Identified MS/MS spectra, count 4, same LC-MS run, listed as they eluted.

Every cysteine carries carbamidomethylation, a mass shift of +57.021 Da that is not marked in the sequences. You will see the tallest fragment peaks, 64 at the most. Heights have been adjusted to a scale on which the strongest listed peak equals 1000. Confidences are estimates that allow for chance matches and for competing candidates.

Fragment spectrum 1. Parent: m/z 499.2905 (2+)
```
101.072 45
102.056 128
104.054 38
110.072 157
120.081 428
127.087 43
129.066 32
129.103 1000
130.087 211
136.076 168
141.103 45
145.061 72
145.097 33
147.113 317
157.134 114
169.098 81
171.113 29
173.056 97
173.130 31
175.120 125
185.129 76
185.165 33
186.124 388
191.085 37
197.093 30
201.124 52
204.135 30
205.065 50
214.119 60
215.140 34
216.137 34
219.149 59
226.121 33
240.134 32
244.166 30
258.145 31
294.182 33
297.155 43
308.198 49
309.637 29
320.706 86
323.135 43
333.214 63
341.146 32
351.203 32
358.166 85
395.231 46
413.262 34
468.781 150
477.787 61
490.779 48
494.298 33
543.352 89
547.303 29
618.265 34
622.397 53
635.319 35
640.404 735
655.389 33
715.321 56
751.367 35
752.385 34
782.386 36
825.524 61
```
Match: [+43.0058]-EGKPPISVK
Match probability: 99%
Share of listed intensity explained: 51%; Protein: AP-1 complex subunit mu-1 (AP1M1, Q9BXS5); Location: 371-379
Identified fragments: 102.056 -> immonium E, 129.103 -> y_1-H2O, 130.087 -> y_1-NH3, 145.061 -> a_1, 147.113 -> y_1, 173.056 -> b_1, 215.140 -> y_4-NH3²⁺, 308.198 -> int PPI, 320.706 -> y_6²⁺, 333.214 -> y_3, 341.146 -> b_3-NH3, 395.231 -> int PPIS, 413.262 -> y_8²⁺, 490.779 -> precursor-NH3²⁺, 494.298 -> int PPISV, 543.352 -> y_5, 622.397 -> y_6-H2O, 640.404 -> y_6, 825.524 -> y_8

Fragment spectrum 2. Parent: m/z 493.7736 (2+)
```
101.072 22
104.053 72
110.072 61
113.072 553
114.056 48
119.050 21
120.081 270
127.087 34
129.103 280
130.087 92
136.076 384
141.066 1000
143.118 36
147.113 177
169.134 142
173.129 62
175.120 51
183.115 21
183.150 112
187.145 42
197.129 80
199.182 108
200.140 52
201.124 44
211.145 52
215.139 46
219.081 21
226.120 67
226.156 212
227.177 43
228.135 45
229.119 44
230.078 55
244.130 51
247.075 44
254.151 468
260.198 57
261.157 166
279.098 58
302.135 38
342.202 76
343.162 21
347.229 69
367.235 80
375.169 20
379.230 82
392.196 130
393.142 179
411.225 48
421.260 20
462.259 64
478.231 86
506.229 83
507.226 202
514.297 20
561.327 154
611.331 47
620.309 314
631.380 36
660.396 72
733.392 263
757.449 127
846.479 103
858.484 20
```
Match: [+43.0058]-PLLIDMNK
Match probability: 99%
Share of listed intensity explained: 60%; Protein: Plectin (PLEC, Q15149); Location: 339-346
Identified fragments: 104.053 -> immonium M, 113.072 -> a_1, 129.103 -> y_1-H2O, 130.087 -> y_1-NH3, 141.066 -> b_1, 147.113 -> y_1, 199.182 -> int LL-CO, 201.124 -> int ID-CO, 219.081 -> int DM-CO, 226.156 -> a_2, 227.177 -> int LL, 229.119 -> int ID, 244.130 -> y_2-NH3, 247.075 -> int DM, 254.151 -> b_2, 261.157 -> y_2, 342.202 -> int LID, 367.235 -> b_3, 375.169 -> y_3-NH3, 392.196 -> y_3, 507.226 -> y_4, 620.309 -> y_5, 733.392 -> y_6, 846.479 -> y_7

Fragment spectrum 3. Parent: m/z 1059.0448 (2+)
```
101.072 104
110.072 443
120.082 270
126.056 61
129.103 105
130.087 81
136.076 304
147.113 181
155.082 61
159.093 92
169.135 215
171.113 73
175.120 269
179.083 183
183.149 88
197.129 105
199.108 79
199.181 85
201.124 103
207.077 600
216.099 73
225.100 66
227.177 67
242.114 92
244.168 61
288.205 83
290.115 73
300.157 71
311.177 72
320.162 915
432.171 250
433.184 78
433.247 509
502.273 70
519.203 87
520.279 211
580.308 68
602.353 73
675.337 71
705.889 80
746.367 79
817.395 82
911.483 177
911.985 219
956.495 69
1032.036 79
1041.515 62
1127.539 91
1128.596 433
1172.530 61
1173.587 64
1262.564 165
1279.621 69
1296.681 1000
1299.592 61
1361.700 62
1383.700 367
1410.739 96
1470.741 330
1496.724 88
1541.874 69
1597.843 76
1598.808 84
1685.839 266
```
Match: [+42.0106]-YLLSQSSPAPLTAAEEELR
Match probability: 99%
Share of listed intensity explained: 33%; Protein: Twinfilin-1 (TWF1, Q12792); Location: 137-155
Identified fragments: 101.072 -> immonium Q, 136.076 -> immonium Y, 175.120 -> y_1, 288.205 -> y_2, 675.337 -> y_5, 746.367 -> y_6, 817.395 -> y_7, 956.495 -> y_18²⁺, 1128.596 -> y_10, 1296.681 -> y_12, 1383.700 -> y_13, 1470.741 -> y_14, 1598.808 -> y_15, 1685.839 -> y_16

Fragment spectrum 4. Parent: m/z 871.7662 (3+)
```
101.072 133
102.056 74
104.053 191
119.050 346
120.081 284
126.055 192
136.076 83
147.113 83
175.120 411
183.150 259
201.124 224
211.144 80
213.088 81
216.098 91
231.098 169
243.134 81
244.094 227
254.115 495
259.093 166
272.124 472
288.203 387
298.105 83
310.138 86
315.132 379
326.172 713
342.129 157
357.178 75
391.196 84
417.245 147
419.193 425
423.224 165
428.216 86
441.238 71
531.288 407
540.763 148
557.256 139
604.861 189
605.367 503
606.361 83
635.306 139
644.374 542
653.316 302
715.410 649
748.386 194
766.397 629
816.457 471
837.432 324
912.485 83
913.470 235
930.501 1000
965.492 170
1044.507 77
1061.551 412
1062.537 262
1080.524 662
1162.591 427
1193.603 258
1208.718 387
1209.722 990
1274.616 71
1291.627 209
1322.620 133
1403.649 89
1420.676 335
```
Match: PLDPETIAQDIEETMNTALNELR
Match probability: 99%
Share of listed intensity explained: 68%; Protein: SLIT-ROBO Rho GTPase-activating protein 1 (SRGAP1, Q7Z6B7); Location: 952-974
Identified fragments: 101.072 -> immonium Q, 102.056 -> immonium E, 104.053 -> immonium M, 175.120 -> y_1, 183.150 -> a_2, 211.144 -> b_2, 213.088 -> int DP, 216.098 -> int NT, 231.098 -> int ET, 243.134 -> int IE, 244.094 -> int QD, 259.093 -> int EE, 288.203 -> y_2, 315.132 -> int AQD, 326.172 -> b_3, 342.129 -> int DPE, 357.178 -> int QDI, 417.245 -> y_3, 423.224 -> b_4, 428.216 -> int IAQD, 441.238 -> int PETI, 531.288 -> y_4, 635.306 -> b_6-H2O, 644.374 -> y_5, 653.316 -> b_6, 715.410 -> y_6, 748.386 -> b_7-H2O, 766.397 -> b_7, 816.457 -> y_7, 837.432 -> b_8, 912.485 -> y_8-H2O, 913.470 -> y_8-NH3, 930.501 -> y_8, 965.492 -> b_9, 1044.507 -> y_9-NH3, 1061.551 -> y_9, 1080.524 -> b_10, 1162.591 -> y_10, 1193.603 -> b_11, 1274.616 -> y_11-NH3, 1291.627 -> y_11, 1403.649 -> y_12-NH3, 1420.676 -> y_12

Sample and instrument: The sample is from Homo sapiens. Sample conditions: material: cell line; strain: IGROV1. The proteins underwent trypsin digestion. Spectra were acquired by HCD fragmentation.